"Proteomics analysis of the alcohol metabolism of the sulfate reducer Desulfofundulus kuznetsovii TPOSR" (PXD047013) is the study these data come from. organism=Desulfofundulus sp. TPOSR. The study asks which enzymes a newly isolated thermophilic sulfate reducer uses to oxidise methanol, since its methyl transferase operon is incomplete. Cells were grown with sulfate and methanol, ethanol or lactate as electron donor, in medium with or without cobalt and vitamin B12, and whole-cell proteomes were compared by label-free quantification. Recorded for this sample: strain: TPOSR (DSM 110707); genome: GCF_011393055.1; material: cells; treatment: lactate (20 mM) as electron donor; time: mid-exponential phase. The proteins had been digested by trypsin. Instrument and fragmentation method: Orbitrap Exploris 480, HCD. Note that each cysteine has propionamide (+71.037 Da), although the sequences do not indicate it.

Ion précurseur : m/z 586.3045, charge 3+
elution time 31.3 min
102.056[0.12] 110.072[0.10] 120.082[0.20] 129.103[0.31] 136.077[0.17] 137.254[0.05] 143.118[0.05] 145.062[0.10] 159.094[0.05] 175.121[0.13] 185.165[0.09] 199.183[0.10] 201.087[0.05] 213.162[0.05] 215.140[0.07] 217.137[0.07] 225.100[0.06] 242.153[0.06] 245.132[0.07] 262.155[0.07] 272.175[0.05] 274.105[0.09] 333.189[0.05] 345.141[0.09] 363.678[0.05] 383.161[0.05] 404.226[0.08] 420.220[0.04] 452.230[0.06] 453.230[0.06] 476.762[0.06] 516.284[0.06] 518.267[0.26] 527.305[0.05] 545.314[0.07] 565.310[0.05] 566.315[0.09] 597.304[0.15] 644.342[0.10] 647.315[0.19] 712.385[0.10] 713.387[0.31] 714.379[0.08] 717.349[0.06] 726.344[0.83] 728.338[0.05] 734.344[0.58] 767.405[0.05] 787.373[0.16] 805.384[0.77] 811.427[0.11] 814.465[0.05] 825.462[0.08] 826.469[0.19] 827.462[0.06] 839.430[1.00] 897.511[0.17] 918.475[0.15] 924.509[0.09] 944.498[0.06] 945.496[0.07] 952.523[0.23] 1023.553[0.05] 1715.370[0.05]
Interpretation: [-17.0265]-QRDTLELIASENAASR 99%
PTMs: cyclisation to pyroglutamate on the N-terminus
Calculated mass: 1755.8751 Da
Precursor mass error: +9.4 ppm
Explained intensity: 57%
Order not fixed by the main ion series: Q1-L5
Fragment assignments:
y1 +R	175.12
y2 +S	262.16
y3 +A	333.19
y4 +A	404.23
y5 +N	518.27
y6 +E	647.32
y7 +S	734.34
y8 +A	805.38
y9 +I	918.48
y10^2 +L	516.28
b5	597.30
b6 +E	726.34
b6^2	363.68
b7 +L	839.43
b7^2	420.22
b8 +I	952.52
b8^2	476.76
b9 +A	1023.55
y8-H2O	787.37
int. TL	215.14
imm E	102.06